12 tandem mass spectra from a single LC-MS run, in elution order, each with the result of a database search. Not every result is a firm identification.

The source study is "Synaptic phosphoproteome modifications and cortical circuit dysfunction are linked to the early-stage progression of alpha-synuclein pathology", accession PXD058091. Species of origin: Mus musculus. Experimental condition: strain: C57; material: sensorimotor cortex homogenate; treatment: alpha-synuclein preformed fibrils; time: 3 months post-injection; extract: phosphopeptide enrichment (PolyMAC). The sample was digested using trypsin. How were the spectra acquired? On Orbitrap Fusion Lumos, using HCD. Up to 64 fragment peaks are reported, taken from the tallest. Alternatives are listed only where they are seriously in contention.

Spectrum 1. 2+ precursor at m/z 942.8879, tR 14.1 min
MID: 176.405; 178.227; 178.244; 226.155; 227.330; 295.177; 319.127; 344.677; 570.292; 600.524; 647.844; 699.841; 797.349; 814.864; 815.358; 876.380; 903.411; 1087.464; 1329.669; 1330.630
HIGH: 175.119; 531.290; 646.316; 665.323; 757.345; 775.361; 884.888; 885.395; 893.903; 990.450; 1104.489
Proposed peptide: GTDDS(ph)PKNSQEDLQDR, 99%
Explained intensity: 72%
Precursor neutral mass: 1883.761 Da
Order not fixed by the main ion series: G1-S5, P6-K7, L13-D15
Peak labels:
175.119	y1+
531.290	y4+
646.316	y5+
775.361	y6+
903.411	y7+
990.450	y8+
1104.489	y9+
665.323	y11++
757.345	y6-H2O+
885.395	y7-H2O+
1087.464	y9-NH3+
699.841	y12-H3PO4++
814.864	y14-H3PO4++
797.349	b8-H3PO4+
893.903	p-H3PO4++
226.155	internal-PK

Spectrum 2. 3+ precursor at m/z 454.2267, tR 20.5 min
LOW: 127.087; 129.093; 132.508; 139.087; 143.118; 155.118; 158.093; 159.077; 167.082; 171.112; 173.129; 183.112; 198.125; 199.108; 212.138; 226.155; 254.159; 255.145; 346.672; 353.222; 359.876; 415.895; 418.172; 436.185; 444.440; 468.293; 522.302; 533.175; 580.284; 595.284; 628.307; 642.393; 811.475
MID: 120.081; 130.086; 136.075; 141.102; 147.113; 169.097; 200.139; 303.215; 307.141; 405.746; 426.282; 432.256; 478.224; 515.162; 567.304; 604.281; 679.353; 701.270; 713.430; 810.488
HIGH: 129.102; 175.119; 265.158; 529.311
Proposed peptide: QGS(ph)PTPALPEKR, 90%; QGSPT(ph)PALPEKR, 10%
Explained intensity: 39%
Precursor neutral mass: 1359.658 Da
Order not fixed by the main ion series: Q1-T5
Peak labels, taking the likeliest candidate:
175.119	y1+
303.215	y2+
432.256	y3+
529.311	y4+
265.158	y4++
642.393	y5+
713.430	y6+
810.488	y7+
405.746	y7++
533.175	b5-H2O+
701.270	b7-H2O+
158.093	a2+

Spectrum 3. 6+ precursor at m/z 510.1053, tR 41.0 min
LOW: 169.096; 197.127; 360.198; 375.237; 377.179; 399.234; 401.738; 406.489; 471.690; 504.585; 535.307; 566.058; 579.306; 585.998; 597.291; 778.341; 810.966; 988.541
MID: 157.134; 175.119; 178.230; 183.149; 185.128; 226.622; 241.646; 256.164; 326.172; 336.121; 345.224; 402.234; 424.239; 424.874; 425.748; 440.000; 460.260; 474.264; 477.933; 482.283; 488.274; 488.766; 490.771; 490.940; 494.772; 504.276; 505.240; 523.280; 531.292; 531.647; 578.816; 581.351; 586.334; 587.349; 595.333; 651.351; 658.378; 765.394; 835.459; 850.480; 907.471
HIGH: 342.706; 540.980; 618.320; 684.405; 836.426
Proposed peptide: RAHSAQIAKPIRPGHY(ph)PASSPTAVHAVR, 50%; RAHSAQIAKPIRPGHYPASS(ph)PTAVHAVR, 35%
Precursor neutral mass: 3054.588 Da
Peak labels, taking the likeliest candidate:
175.119	y1+
345.224	y3+
482.283	y4+
241.646	y4++
581.351	y5+
850.480	y8+
425.748	y8++
226.622	b4++
523.280	b5+
326.172	b6++
835.459	b8+
587.349	b11++
810.966	b15++
540.980	b15+++
460.260	y9-H2O++
504.276	y10-NH3++
658.378	internal-PIRPGH

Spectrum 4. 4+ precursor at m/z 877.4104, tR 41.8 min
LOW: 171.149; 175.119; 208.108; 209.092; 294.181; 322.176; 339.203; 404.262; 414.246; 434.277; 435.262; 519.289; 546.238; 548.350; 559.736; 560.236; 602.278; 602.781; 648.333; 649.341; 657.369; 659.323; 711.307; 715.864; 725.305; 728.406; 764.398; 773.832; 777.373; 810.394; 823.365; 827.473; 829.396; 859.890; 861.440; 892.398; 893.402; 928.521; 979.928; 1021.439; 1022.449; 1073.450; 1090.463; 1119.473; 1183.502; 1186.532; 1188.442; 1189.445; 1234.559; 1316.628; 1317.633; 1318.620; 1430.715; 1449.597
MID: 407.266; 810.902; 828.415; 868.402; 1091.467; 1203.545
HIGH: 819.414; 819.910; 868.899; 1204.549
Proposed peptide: SRPPEQDGSGGDHEPVPSEPGS(ph)PTTTVAATAAAPR, 80%
Precursor neutral mass: 3505.612 Da
Peak labels:
175.119	y1+
414.246	y4+
657.369	y7+
728.406	y8+
827.473	y9+
928.521	y10+
1183.502	b12+
1449.597	b14+
725.305	b14++
773.832	b15++
823.365	b16++
979.928	b19++
1091.467	b22-H3PO4++

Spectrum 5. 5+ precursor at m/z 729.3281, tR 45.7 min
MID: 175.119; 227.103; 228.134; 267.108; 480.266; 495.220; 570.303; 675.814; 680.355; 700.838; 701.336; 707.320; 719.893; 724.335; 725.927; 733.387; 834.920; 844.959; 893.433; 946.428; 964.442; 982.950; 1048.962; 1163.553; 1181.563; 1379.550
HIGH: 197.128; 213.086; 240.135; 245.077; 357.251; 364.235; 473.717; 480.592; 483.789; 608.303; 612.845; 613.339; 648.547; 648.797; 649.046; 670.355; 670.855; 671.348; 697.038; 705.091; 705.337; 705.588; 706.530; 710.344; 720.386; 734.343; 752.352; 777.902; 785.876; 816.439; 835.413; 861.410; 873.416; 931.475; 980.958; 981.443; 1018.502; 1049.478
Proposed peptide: EKEDLHPDPEVQS(ph)AKDETFGEYSDSDEKPLK, 35%; EKEDLHPDPEVQSAKDET(ph)FGEYSDSDEKPLK, 25%
Precursor neutral mass: 3641.604 Da
Peak labels, taking the likeliest candidate:
357.251	y3+
816.439	y7+
931.475	y8+
1018.502	y9+
1181.563	y10+
752.352	b6+
964.442	b8+
1163.553	y10-H2O+
675.814	y12-NH3++
240.135	b2-H2O+
734.343	b6-H2O+
946.428	b8-H2O+
473.717	b8-H2O++
725.927	p-NH3^5
495.220	internal-EDLH

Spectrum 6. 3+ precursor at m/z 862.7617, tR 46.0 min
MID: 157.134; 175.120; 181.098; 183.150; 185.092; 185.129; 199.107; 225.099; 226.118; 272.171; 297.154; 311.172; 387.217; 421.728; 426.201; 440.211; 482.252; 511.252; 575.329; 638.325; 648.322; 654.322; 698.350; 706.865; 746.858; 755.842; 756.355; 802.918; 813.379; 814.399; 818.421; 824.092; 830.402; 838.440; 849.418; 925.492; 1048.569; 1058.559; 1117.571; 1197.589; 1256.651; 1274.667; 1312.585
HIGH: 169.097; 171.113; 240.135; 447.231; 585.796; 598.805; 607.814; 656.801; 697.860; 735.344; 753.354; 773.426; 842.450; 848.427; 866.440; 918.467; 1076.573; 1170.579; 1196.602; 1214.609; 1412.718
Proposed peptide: ALEQSHSLPLPTPSSTS(ph)PTKGNTR, 98%
Explained intensity: 61%
Precursor neutral mass: 2585.263 Da
Order not fixed by the main ion series: A1-L2, E3-S7, P11-T12, P13-S17, P18-T19, G21-T23
Peak labels:
175.120	y1+
447.231	y4+
575.329	y5+
773.426	y7+
387.217	y7++
1312.585	y12+
656.801	y12++
755.842	y14++
185.129	b2+
753.354	b7+
866.440	b8+
482.252	b9++
1076.573	b10+
1274.667	b12+
842.450	y8-H3PO4+
421.728	y8-H3PO4++
1117.571	y11-H3PO4+
1214.609	y12-H3PO4+
607.814	y12-H3PO4++
1412.718	y14-H3PO4+
706.865	y14-H3PO4++
511.252	b5-H2O+
648.322	b6-H2O+
735.344	b7-H2O+
848.427	b8-H2O+
849.418	b8-NH3+
1058.559	b10-H2O+
1256.651	b12-H2O+
1197.589	b23-H2O++
157.134	a2+
838.440	a8+
171.113	internal-PT-CO
181.098	internal-PT-H2O
185.092	internal-PS
199.107	internal-PT
225.099	internal-SH

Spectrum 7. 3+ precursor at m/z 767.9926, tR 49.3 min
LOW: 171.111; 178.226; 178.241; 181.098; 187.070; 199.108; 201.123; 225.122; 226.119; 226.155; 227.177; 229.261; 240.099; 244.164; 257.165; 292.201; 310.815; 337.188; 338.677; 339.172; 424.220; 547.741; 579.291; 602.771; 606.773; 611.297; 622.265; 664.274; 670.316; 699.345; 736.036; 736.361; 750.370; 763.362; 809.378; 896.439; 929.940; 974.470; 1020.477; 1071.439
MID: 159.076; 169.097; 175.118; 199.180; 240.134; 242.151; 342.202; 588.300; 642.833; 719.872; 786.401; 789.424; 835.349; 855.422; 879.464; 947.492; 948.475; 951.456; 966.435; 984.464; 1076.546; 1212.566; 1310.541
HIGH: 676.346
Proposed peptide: LQDDADTDNT(ph)GESALPTMTAR, 45%; LQDDADT(ph)DNTGESALPTMTAR, 40%
Precursor neutral mass: 2300.956 Da
Peak labels, taking the likeliest candidate:
175.118	y1+
579.291	y5+
676.346	y6+
338.677	y6++
789.424	y7+
947.492	y9+
1076.546	y10+
242.151	b2+
225.122	b2-NH3+
339.172	b3-H2O+
1071.439	b10-H3PO4+

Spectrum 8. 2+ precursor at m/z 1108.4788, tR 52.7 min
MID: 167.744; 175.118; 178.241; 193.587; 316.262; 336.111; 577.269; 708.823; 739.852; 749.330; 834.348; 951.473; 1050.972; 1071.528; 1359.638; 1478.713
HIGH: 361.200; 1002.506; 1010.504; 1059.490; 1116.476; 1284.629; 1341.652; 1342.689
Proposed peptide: SSYSSQHGGGVS(ph)PQSLSEWR, 90%
Explained intensity: 65%
Precursor neutral mass: 2214.943 Da
Order not fixed by the main ion series: S1-G8, G9-S12, P13-L16, S17-E18
Peak labels:
175.118	y1+
361.200	y2+
577.269	y4+
1002.506	y8+
834.348	b8+
1071.528	y9-H3PO4+
1284.629	y12-H3PO4+
1341.652	y13-H3PO4+
1478.713	y14-H3PO4+
739.852	y14-H3PO4++
1116.476	b12-H3PO4+
1059.490	p-H3PO4++

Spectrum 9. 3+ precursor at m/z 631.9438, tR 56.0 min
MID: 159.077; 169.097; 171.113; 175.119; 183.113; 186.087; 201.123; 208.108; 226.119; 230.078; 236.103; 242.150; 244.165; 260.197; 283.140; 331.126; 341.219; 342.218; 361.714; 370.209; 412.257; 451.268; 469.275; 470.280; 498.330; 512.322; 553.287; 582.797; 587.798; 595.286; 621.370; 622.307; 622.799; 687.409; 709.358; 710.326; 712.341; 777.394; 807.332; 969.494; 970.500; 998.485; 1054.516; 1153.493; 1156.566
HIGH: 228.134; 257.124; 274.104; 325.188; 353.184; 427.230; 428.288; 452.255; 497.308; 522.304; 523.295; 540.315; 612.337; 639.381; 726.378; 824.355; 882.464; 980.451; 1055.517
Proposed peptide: LNINS(ph)S(ph)PDEHEPLLR, 90%
Explained intensity: 6%
Precursor neutral mass: 1892.810 Da
Order not fixed by the main ion series: L1-N2, N4-S6, P7-L14
Peak labels:
175.119	y1+
553.287	y9++
228.134	b2+
341.219	b3+
587.798	y10-H3PO4++

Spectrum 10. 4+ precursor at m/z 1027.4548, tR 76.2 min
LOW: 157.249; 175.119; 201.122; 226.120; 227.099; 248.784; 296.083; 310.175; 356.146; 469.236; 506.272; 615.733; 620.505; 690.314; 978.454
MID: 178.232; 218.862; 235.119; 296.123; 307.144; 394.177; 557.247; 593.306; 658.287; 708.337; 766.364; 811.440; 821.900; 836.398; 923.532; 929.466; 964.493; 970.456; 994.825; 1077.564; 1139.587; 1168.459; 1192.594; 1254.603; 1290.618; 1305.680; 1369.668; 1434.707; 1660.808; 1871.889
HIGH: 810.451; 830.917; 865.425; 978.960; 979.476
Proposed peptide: IRQPSIDLTDDDQTSSVPHSAISDIMS(ph)SDQETYSC(cam)K, 35%; IRQPSIDLTDDDQTSSVPHSAISDIMSS(ph)DQETYSC(cam)K, 30%; IRQPSIDLTDDDQTSSVPHSAIS(ph)DIMSSDQETYSC(cam)K, 5%; IRQPSIDLTDDDQTSSVPHS(ph)AISDIMSSDQETYSC(cam)K, 5%
Precursor neutral mass: 4105.790 Da
Peak labels, taking the likeliest candidate:
307.144	y2+
394.177	y3+
557.247	y4+
658.287	y5+
810.451	b7+
923.532	b8+
1369.668	b12+
1871.889	b17+

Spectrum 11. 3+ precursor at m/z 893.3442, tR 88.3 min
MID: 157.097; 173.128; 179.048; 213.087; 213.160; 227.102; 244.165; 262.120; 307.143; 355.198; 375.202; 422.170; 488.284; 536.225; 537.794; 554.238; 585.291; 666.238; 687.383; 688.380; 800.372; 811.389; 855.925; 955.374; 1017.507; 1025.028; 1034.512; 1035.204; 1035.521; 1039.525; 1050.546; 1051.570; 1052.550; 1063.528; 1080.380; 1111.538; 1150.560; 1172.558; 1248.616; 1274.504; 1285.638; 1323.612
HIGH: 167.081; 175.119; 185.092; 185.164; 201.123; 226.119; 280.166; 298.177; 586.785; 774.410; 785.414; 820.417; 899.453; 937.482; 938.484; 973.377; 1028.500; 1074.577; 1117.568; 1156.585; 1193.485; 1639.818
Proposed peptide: GGPGPGMMC(cam)GAVSDLLS(ph)DTEEDDKC(cam), 70%; GGPGPGMMC(cam)GAVSDLLSDT(ph)EEDDKC(cam), 15%
Precursor neutral mass: 2677.011 Da
Peak labels, taking the likeliest candidate:
179.048	y1+
307.143	y2+
422.170	y3+
666.238	y5+
554.238	b7+
973.377	b11+
1274.504	b14+
1080.380	y9-H3PO4+
536.225	b7-H2O+

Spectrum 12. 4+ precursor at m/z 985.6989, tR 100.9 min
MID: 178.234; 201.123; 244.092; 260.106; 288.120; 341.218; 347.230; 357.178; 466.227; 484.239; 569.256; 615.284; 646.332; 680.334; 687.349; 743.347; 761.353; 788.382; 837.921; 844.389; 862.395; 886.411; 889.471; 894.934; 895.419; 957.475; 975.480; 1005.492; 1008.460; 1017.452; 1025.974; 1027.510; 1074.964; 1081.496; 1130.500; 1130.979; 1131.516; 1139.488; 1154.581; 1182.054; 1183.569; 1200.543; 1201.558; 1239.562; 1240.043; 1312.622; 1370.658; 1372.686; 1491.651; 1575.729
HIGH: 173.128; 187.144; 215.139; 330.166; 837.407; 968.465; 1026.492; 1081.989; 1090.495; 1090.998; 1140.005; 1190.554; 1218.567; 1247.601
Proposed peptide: TLDATMQTLQDMLTVEDFDVSDAFQHSRS(ph)TESIK, 40%; TLDATMQTLQDMLTVEDFDVSDAFQHSRST(ph)ESIK, 25%; TLDATMQTLQDMLTVEDFDVSDAFQHS(ph)RSTESIK, 25%; TLDATMQTLQDMLTVEDFDVSDAFQHSRSTES(ph)IK, 5%
Precursor neutral mass: 3938.766 Da
Peak labels, taking the likeliest candidate:
347.230	y3+
886.411	y15++
1017.452	y17++
1074.964	y18++
1139.488	y19++
1239.562	y21++
215.139	b2+
330.166	b3+
761.353	b7+
862.395	b8+
975.480	b9+
1218.567	b11+
646.332	y6-H3PO4+
889.471	y8-H3PO4+
1154.581	y10-H3PO4+
1372.686	y12-H3PO4+
837.407	y15-H3PO4++
894.934	y16-H3PO4++
968.465	y17-H3PO4++
1008.460	y17-H2O++
1025.974	y18-H3PO4++
1090.495	y19-H3PO4++
1130.979	y19-NH3++
1190.554	y21-H3PO4++
1312.622	y23-H3PO4++
484.239	b5-H2O+
615.284	b6-H2O+
743.347	b7-H2O+
844.389	b8-H2O+
957.475	b9-H2O+
1200.543	b11-H2O+
1201.558	b11-NH3+
187.144	a2+
173.128	internal-TV-CO
201.123	internal-TV
244.092	internal-QD
260.106	internal-MQ
288.120	internal-DAT
357.178	internal-LQD
1090.998	y19-H3PO4++ iso1